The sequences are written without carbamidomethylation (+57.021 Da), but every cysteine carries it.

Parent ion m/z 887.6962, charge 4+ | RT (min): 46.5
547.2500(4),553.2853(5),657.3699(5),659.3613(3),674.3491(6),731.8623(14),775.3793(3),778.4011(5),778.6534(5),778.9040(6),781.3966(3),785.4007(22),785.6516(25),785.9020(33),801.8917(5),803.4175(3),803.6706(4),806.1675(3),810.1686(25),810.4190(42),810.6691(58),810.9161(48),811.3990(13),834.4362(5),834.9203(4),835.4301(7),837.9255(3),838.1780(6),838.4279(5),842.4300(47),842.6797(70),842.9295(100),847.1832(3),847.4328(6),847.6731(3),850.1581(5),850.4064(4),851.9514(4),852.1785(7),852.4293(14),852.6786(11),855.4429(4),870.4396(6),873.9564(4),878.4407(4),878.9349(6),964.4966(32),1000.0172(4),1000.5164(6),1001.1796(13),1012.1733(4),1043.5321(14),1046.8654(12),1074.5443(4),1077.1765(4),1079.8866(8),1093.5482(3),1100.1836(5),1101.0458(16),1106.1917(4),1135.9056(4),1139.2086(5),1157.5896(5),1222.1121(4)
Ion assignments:
- y4, 547.2500
- y17++, 964.4966
- y18++, 1000.0172
- y19++, 1043.5321
- y20++, 1101.0458
- y21++, 1157.5896
- y22++, 1222.1121
- y27+++, 1012.1733
- y32+++, 1135.9056
- y32++++, 852.1785
- b12++, 553.2853
- b14++, 674.3491
- b15++, 731.8623
- b16++, 775.3793
- b30+++, 1001.1796
- b31+++, 1046.8654
- b32+++, 1079.8866
- y15-NH3++, 842.9295
- b17-H2O++, 801.8917
- y32++++ iso1, 852.4293
- y32++++ iso2, 852.6786
- y18++ iso1, 1000.5164
Shortlist:
- AAAGGSVGKKYDEIDSAPEEKARGITINTAHVEY (high, 90%)
Modified residues: none
Elemental formula: C153H243N43O54
Calculated monoisotopic mass: 3546.7591 Da
Mass error: -0.9 ppm
Bond coverage: 11 of 33
Species: Chlamydomonas reinhardtii

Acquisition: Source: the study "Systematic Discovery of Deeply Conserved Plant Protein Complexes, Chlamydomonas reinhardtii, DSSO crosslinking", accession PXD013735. The sample material stems from Chlamydomonas reinhardtii. Conditions of this sample: run type: fraction series; strain: UTEX 90; material: whole-cell native extract; treatment: DSSO crosslinking (0.5 mM, 1 hour); extract: size exclusion chromatography fraction of native extract; fraction: SEC fraction 6. Digestion of the proteins employed chymotrypsin. MS2 spectra: CID, acquired on Orbitrap Fusion Lumos.